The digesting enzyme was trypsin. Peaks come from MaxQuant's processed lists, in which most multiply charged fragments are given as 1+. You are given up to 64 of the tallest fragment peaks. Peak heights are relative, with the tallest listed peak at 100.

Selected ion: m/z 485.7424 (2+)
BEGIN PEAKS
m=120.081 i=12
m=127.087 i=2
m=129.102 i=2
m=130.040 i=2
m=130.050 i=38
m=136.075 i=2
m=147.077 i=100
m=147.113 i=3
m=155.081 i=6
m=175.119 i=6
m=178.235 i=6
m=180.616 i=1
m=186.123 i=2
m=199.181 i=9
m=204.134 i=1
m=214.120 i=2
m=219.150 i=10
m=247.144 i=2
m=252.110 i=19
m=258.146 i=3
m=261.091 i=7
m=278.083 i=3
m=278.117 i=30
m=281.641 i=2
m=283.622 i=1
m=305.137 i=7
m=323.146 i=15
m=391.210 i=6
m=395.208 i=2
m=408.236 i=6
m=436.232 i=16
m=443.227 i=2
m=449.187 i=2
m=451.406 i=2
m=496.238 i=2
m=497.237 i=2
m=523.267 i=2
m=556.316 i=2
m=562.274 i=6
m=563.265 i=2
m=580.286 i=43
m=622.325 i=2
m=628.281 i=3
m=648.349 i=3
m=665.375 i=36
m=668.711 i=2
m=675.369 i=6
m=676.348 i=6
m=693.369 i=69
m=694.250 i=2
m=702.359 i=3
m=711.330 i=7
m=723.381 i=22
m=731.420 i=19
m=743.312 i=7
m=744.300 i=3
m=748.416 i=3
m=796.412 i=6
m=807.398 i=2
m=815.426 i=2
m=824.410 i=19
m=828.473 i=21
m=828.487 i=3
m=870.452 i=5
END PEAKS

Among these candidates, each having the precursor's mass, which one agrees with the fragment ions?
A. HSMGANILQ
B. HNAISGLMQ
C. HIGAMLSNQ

B.

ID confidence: confident
Fragment assignments:
y1-NH3: 130.05
y1: 147.08
b2: 252.11
internal-ISG: 258.15
y2-NH3: 261.09
y2: 278.12
b6-H2O²⁺: 281.64
b3-H2O: 305.14
b3: 323.15
a4: 408.24
b4: 436.23
b5: 523.27
b6-H2O: 562.27
b6-NH3: 563.27
b6: 580.29
a7: 665.38
b7-NH3: 676.35
b7: 693.37
y7-NH3: 702.36
a8: 796.41
b8: 824.41